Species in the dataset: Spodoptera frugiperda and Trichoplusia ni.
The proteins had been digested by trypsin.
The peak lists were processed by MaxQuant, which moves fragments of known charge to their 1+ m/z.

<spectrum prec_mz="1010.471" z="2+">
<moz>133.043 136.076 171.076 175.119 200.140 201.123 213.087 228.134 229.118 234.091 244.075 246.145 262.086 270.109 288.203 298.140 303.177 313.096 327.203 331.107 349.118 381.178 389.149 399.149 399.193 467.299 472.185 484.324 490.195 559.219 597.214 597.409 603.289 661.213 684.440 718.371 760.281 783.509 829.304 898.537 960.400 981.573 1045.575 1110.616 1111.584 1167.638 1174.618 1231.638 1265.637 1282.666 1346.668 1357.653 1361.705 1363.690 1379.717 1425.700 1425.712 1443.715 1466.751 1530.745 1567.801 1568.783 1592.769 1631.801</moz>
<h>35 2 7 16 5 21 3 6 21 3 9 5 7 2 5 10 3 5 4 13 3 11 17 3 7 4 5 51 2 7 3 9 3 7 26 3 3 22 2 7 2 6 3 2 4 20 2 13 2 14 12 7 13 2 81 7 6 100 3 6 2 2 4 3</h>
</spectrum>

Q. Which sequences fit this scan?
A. DIC[+57.0215]TSPN[+0.9840]GEM[+15.9949]DVSLPVLR (confident)

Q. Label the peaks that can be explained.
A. y13 (1443.715), y13-CH4SO (1379.717), y4 (484.324), imm. C(cam) (133.043), y6 (684.440), y7 (783.509), a2 (201.123), b2 (229.118), y11-CH4SO (1167.638), b3 (389.149), y1 (175.119), y12-CH4SO (1282.666), int C[+57.0215]TS-H2O (331.107), y11 (1231.638), y12 (1346.668), y5 (597.409), int C[+57.0215]T-H2O (244.075), int PN[+0.9840]GEM[+15.9949]D (661.213), y13-H2O (1425.700), b5-H2O (559.219), y8 (898.537), int C[+57.0215]T (262.086), y9-CH4SO (981.573), y14 (1530.745), b4-H2O (472.185), y2 (288.203), y4-NH3 (467.299), int PN[+0.9840]GE (399.149), y14-CH4SO (1466.751), y9 (1045.575), int C[+57.0215]TS (349.118), int PN[+0.9840] (213.087), int C[+57.0215]T-CO (234.091), y15 (1631.801), y15-CH4SO (1567.801), y10-CH4SO (1110.616), y10 (1174.618), b8-NH3 (829.304), b4 (490.195), int PN[+0.9840]G (270.109)

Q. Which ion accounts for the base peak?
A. mz=1443.715; ion=y13; description=the last 13 residues (PNGEMDVSLPVLR), charge 1+

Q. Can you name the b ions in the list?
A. b2, b3 and b4.